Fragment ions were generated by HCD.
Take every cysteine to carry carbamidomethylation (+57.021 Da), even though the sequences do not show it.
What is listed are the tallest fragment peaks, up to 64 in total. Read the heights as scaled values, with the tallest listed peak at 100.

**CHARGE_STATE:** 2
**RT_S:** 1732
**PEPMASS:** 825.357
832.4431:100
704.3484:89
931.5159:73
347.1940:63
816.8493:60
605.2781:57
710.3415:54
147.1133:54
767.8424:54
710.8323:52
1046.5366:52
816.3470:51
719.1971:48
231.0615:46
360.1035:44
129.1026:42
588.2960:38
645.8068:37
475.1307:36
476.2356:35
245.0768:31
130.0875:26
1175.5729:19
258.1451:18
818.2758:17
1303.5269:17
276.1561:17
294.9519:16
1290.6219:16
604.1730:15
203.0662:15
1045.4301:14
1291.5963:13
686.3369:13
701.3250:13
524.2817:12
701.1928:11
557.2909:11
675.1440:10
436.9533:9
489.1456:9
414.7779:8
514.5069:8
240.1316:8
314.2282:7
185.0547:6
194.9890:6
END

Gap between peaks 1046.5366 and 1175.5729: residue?
The residue matching the gap of 129.0363 is glutamate (E), residue mass 129.0426.

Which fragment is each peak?
832.4431,y7+
704.3484,y6+
931.5159,y8+
347.1940,y3+
816.8493,precursor-NH3++
605.2781,y5+
147.1133,y1+
767.8424,y13++
1046.5366,y9+
816.3470,precursor-H2O++
719.1971,b6+
231.0615,b2+
360.1035,b3+
129.1026,y1-H2O+
588.2960,y10++
645.8068,y11++
475.1307,b4+
476.2356,y4+
245.0768,internal DE
130.0875,y1-NH3+
1175.5729,y10+
258.1451,y2-H2O+
818.2758,b7+
1303.5269,b11+
276.1561,y2+
1290.6219,y11+
604.1730,b5+
203.0662,a2+
1045.4301,b9+
686.3369,y6-H2O+
701.3250,y12-H2O++
701.1928,b6-H2O+
489.1456,internal DEDE

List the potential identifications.
DDEDEDVKVEEAEK, probability 99%

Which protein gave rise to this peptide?
NBPF family member NBPF3 (NBPF3, Q9H094), residues 224 to 237.